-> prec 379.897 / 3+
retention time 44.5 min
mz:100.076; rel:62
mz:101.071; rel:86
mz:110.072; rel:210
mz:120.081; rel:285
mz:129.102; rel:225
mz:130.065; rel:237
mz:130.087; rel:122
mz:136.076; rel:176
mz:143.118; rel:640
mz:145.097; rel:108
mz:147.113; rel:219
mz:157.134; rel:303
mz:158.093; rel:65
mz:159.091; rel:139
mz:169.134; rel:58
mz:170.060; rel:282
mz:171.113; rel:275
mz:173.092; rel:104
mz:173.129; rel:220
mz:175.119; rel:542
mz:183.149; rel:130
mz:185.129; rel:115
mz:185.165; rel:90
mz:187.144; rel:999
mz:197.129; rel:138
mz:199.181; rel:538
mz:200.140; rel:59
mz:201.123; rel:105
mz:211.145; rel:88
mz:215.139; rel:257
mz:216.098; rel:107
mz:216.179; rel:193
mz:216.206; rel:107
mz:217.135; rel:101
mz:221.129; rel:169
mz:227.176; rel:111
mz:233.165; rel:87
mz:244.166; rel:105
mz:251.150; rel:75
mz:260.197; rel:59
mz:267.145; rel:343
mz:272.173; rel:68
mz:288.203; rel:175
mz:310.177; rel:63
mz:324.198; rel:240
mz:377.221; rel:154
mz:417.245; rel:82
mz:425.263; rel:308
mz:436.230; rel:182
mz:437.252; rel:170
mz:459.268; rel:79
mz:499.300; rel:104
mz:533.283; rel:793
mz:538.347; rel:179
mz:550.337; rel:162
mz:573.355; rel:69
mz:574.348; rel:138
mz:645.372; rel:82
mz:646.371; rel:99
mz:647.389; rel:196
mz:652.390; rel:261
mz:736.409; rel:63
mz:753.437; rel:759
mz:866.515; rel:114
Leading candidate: VATITNIHLR (prob. 99%)
Theoretical neutral mass: 1136.6666 Da
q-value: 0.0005
Taxon: Mus musculus
Neutral mass: 1136.669 Da
Residues whose order the peaks leave open: V1-A2
Peak assignments: 175.119 is y1, 288.203 is y2, 425.263 is y3, 538.347 is y4, 652.390 is y5, 753.437 is y6, 377.221 is y6++, 866.515 is y7, 171.113 is b2, 158.093 is y1-NH3, 736.409 is y6-NH3, 143.118 is a2, 244.166 is a3, 110.072 is H immonium

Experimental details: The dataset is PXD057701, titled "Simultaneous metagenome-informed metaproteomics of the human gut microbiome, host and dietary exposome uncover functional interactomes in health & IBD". Organisms in this study: Homo sapiens and Mus musculus. Protease for the digest: trypsin. The fragmentation method was HCD.